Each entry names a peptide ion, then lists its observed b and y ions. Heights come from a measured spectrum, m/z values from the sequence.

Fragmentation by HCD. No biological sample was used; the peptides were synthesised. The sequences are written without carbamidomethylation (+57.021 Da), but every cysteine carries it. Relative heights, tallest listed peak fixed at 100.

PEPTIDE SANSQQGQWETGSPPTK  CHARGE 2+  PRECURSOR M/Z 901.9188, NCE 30
147.113	3	y1
159.076	4	b2
248.160	3	y2
273.119	5	b3
345.213	10	y3
360.151	12	b4
442.266	100	y4
488.210	7	b5
529.298	4	y5
586.320	9	y6
687.367	19	y7
816.410	15	y8
822.884	3	y15(2+)
1002.489	22	y9
1130.548	8	y10
1187.569	34	y11
1315.628	22	y12
1443.686	4	y13

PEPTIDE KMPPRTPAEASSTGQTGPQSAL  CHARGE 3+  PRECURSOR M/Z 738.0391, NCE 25
132.102	16	y1
203.139	17	y2
260.143	10	b2
290.171	9	y3
515.282	19	y5
540.287	6	b10(2+)
572.304	5	y6
627.319	8	b12(2+)
673.352	11	y7
677.843	11	b13(2+)
706.354	13	b14(2+)
770.383	61	b15(2+)
820.907	54	b16(2+)
849.417	100	b17(2+)
897.944	6	b18(2+)
961.973	39	b19(2+)
976.987	19	y20(2+)
1005.489	21	b20(2+)
1041.008	15	b21(2+)
1042.507	7	y21(2+)

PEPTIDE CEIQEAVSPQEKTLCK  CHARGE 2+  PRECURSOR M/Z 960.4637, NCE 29
147.113	3	y1
290.081	64	b2
307.143	30	y2
403.165	34	b3
521.275	9	y4
531.223	19	b4
649.370	13	y5
660.266	22	b5
731.303	25	b6
750.854	10	b13(2+)
759.385	16	y13(2+)
815.927	34	y14(2+)
830.371	17	b7
917.403	14	b8
1003.524	72	y8
1090.556	100	y9
1189.625	43	y10
1260.662	49	y11
1389.704	30	y12
1500.700	17	b13
1517.763	20	y13
1630.847	4	y14

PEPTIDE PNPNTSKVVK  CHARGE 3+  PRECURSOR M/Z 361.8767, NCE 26
147.113	40	y1
212.103	75	b2
246.181	18	y2
280.692	2	y5(2+)
309.156	1	b3
331.216	2	y6(2+)
345.250	14	y3
388.237	2	y7(2+)
419.725	5	b8(2+)
423.199	3	b4
436.764	100	y8(2+)
473.345	10	y4
493.785	20	y9(2+)
560.377	13	y5
611.278	2	b6
661.424	25	y6
739.373	2	b7
775.467	28	y7
872.520	2	y8

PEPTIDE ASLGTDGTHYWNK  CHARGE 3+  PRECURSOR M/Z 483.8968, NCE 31
131.081	30	y2(2+)
147.113	44	y1
159.076	33	b2
261.156	13	y2
447.235	8	y3
453.217	16	y7(2+)
510.730	16	y8(2+)
561.254	18	y9(2+)
589.765	100	y10(2+)
610.298	15	y4
646.307	28	y11(2+)
689.823	11	y12(2+)
905.426	9	y7